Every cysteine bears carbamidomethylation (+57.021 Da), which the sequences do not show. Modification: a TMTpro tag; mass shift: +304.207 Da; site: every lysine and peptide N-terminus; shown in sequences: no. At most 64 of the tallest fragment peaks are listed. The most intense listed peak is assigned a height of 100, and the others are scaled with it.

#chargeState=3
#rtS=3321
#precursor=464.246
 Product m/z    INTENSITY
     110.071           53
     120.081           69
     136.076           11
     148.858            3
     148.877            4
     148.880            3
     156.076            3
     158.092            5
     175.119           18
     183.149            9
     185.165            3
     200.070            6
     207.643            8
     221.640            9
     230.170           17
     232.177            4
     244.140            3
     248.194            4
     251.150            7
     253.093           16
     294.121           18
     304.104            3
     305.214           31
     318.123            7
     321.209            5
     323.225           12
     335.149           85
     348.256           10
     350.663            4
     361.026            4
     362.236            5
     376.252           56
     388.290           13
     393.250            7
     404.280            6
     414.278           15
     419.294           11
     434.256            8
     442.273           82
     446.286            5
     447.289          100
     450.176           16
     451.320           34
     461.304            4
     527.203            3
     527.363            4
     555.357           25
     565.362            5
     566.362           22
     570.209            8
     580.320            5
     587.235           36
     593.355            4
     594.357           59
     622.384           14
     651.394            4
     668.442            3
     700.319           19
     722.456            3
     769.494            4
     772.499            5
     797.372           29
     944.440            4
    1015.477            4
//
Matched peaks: 175.12 = y1 | 335.15 = y2 | 450.18 = y3 | 587.24 = y4 | 294.12 = y4^2 | 700.32 = y5 | 350.66 = y5^2 | 797.37 = y6 | 944.44 = y7 | 1015.48 = y8 | 376.25 = b1 | 447.29 = b2 | 594.36 = b3 | 158.09 = y1-NH3 | 318.12 = y2-NH3 | 570.21 = y4-NH3 | 348.26 = a1 | 419.29 = a2 | 566.36 = a3 | 251.15 = int LH | 253.09 = int HD | 110.07 = imm(H) | 120.08 = imm(F) | 305.21 = whole tag
Best candidate: AAFPLHDCR (0.99)
Elemental formula: C55[13C]7H96N16[15N]2O16S
Theoretical neutral mass: 1389.7148 Da
Matched intensity: 65%
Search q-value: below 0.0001
Protein match: Anoctamin-6 (Ano6, Q6P9J9)
Protein's organism: Mus musculus
Observed mass: 1389.716 Da

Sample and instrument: The sample derives from Mus musculus. Sample conditions: material: chondrocytes; extract: total protein (unenriched); fraction: 06. The proteins were cleaved with trypsin. Instrument used: Orbitrap Fusion Lumos.